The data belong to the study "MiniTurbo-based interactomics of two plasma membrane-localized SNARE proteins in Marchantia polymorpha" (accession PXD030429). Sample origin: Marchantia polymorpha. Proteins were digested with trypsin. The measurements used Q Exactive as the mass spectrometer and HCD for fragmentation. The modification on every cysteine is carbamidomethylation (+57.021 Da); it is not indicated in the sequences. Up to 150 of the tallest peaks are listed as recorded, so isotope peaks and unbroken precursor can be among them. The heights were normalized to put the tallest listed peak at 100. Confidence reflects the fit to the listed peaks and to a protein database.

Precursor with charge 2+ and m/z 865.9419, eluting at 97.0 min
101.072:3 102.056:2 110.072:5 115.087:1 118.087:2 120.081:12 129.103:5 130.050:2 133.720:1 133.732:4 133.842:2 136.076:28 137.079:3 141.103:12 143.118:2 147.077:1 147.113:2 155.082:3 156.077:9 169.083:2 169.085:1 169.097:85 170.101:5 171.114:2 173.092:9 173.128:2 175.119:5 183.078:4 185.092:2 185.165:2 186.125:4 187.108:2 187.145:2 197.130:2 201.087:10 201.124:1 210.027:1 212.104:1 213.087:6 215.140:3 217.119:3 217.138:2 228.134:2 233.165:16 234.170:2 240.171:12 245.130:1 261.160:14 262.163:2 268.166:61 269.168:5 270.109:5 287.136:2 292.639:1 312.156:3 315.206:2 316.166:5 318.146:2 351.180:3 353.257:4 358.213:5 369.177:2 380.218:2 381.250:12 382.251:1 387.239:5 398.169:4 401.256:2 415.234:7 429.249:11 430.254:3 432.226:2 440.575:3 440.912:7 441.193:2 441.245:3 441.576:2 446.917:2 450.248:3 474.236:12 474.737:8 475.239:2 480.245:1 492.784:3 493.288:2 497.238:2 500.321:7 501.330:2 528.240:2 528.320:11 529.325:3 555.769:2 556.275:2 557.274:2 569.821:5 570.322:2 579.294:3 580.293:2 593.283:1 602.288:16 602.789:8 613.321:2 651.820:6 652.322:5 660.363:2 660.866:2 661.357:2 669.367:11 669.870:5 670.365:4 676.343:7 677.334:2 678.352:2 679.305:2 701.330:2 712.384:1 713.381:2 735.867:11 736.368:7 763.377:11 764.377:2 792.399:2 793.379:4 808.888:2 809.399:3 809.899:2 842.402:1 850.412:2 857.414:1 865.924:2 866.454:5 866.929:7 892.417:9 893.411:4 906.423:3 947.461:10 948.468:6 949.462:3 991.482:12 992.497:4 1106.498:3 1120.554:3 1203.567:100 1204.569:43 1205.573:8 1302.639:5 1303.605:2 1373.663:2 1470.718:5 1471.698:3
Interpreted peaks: y1 +R 175.119, y3 +FQ 450.248, y4 +E 579.294, y5 +P 676.343, y6 +S 763.377, y7 +E 892.417, y8 +V 991.482, y10 +PD 1203.567, y10^2 602.288, y11 +V 1302.639, y11^2 651.820, y12 +A 1373.663, y13 +P 1470.718, y13^2 735.867, y14^2 +F 809.399, b2 +IF 261.160, b3 +P 358.213, b4 +A 429.249, b5 +V 528.320, y10-H2O^2 593.283, a2 233.165, a4 401.256, a5 500.321, int. PAV 268.166, int. VPD 312.156, int. FPA 316.166, int. FPAV 415.234, int. PAVPD 480.245, imm(Q) 101.072, imm(E) 102.056, imm(F) 120.081, a2 iso1 234.170, b2 iso1 262.163, int. PAV iso1 269.168, b4 iso1 430.254, a5 iso1 501.330, b5 iso1 529.325, y4 iso1 580.293, y10^2 iso1 602.789, y11^2 iso1 652.322, y13^2 iso1 736.368, y6 iso1 764.377, y14^2 iso1 809.899, y10 iso1 1204.569, y10 iso2 1205.573
Peptide: IFPAVPDVESPEFQR
P(correct): 99%
Runners-up: nothing close
Modifications: none
Chemical formula: C80H119N19O24
Monoisotopic mass: 1729.8675 Da
Precursor mass error: +1.0 ppm
Explained intensity: 50%
Backbone bonds with an ion: 12 of 14
Organism: Marchantia polymorpha
Measured neutral mass: 1729.869 Da
Residues whose order the peaks leave open: P6-D7, F13-Q14